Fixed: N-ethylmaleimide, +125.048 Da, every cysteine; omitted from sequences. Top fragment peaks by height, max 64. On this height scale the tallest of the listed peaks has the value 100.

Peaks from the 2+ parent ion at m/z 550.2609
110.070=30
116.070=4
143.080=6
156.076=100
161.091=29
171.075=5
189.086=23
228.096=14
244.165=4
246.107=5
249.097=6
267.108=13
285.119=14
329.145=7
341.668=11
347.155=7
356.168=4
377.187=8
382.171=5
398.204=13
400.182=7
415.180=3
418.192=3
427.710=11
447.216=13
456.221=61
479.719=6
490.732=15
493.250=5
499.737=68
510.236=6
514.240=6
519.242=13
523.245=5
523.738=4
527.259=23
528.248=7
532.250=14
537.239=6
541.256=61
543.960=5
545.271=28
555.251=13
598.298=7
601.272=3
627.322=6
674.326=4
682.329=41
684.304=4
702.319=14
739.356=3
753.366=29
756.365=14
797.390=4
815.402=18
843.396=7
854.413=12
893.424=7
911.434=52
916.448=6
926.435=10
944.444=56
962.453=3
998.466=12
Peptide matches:
#1 TSGTAHFLEH | 0.99
PTMs: none
Chemical formula: C48H70N14O16
Precursor error: -2.0 ppm
Bond coverage: 9 of 9
Measured neutral mass: 1098.507 Da
Matched peaks:
156.076 y(1)
285.119 y(2)
398.204 y(3)
545.271 y(4)
682.329 y(5)
341.668 y(5)²⁺
753.366 y(6)
377.187 y(6)²⁺
854.413 y(7)
427.710 y(7)²⁺
911.434 y(8)
456.221 y(8)²⁺
998.466 y(9)
499.737 y(9)²⁺
189.086 b(2)
246.107 b(3)
347.155 b(4)
418.192 b(5)
555.251 b(6)
702.319 b(7)
815.402 b(8)
944.444 b(9)
267.108 y(2)-H2O
527.259 y(4)-H2O
893.424 y(8)-H2O
447.216 y(8)-H2O²⁺
490.732 y(9)-H2O²⁺
171.075 b(2)-H2O
228.096 b(3)-H2O
329.145 b(4)-H2O
400.182 b(5)-H2O
537.239 b(6)-H2O
684.304 b(7)-H2O
797.390 b(8)-H2O
926.435 b(9)-H2O
161.091 a(2)
674.326 a(7)
916.448 a(9)
541.256 prec-H2O²⁺
356.168 internal AHF
110.070 imm(H)

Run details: Species listed for the study: Yarrowia lipolytica and Rhodotorula toruloides. Conditions of this sample: strain: IFO0880; material: cells; method: label-free data-dependent acquisition, Orbitrap Fusion Lumos. Protease for the digest: trypsin. Dissociation method: HCD.